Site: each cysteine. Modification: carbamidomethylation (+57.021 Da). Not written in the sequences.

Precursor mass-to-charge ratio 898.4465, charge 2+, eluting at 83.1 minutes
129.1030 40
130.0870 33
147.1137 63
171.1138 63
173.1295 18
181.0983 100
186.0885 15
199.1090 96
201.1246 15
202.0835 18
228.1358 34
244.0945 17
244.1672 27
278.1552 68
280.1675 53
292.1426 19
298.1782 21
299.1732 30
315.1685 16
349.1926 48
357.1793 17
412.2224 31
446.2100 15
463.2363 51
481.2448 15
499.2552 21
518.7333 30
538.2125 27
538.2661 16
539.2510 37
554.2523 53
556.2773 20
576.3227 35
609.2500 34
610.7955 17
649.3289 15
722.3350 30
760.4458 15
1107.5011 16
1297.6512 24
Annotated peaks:
y1+	147.1137
y2+	278.1552
y3+	349.1926
y4+	463.2363
y5+	576.3227
y7+	760.4458
y12+	1297.6512
y12++	649.3289
b2+	199.1090
b3+	298.1782
b4+	412.2224
b5+	499.2552
b10++	518.7333
b11+	1107.5011
b11++	554.2523
b12++	610.7955
y1-H2O+	129.1030
y1-NH3+	130.0870
y4-NH3+	446.2100
b2-H2O+	181.0983
b3-H2O+	280.1675
b5-H2O+	481.2448
a2+	171.1138
internal-TV-CO	173.1295
internal-NA	186.0885
internal-TV	201.1246
internal-NS	202.0835
internal-LN	228.1358
internal-PGH	292.1426
internal-LNA	299.1732
internal-TVN	315.1685
internal-PGHMD	538.2125
internal-PGHMDA	609.2500
Possible sequences: {"PTVNSPGHMDAILNAMK": "98%"}
PTMs: none
Error: +1.5 ppm
Bond coverage: 11 of 16
Precursor neutral mass: 1794.878 Da
Termini: one end was not made by the enzyme

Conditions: Enzyme: trypsin. Setup: Orbitrap Fusion Lumos, HCD.